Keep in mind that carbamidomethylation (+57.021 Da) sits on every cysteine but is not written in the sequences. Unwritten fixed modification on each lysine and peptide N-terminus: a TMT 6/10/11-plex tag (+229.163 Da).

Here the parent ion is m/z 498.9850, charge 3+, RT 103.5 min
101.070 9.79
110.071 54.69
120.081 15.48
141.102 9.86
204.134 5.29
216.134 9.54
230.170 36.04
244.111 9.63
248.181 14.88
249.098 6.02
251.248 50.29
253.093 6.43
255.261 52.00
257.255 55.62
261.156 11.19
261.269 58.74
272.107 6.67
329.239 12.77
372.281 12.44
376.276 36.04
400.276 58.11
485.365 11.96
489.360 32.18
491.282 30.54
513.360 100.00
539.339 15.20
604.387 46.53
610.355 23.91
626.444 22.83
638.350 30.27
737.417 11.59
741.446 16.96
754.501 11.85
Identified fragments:
ion	m/z
y1	376.276
y2	489.360
y3	604.387
y4	741.446
b1	329.239
b2	400.276
b3	513.360
b4	626.444
b5	754.501
y7-H2O++	539.339
a2	372.281
a3	485.365
HD internal	253.093
immonium Q	101.070
immonium H	110.071
tag ion	230.170
Peptide: VALIQHDLK, probability 99%
PTMs: only the fixed ones; Formula: C63[13C]8H121N15[15N]2O17; Theoretical neutral mass: 1493.9335 Da; Mass error: -0.2 ppm; Matched intensity: 55%; Bond coverage: 8 of 8; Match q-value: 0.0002; Protein's organism: Mytilus galloprovincialis; Precursor neutral mass: 1493.933 Da

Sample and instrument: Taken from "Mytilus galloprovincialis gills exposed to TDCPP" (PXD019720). Sample origin: Mytilus galloprovincialis. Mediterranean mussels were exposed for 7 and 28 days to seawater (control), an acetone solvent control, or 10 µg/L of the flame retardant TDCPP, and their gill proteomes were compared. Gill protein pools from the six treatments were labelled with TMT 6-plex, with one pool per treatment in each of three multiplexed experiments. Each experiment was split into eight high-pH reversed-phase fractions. Recorded for this sample: run type: fraction series; material: gills; mixed conditions: control, solvent control (acetone) and TDCPP 10 µg/L at 7 and 28 days; extract: high pH reversed-phase peptide fraction; fraction: fraction 6. Protease used: trypsin. The spectra were recorded on LTQ Orbitrap Elite.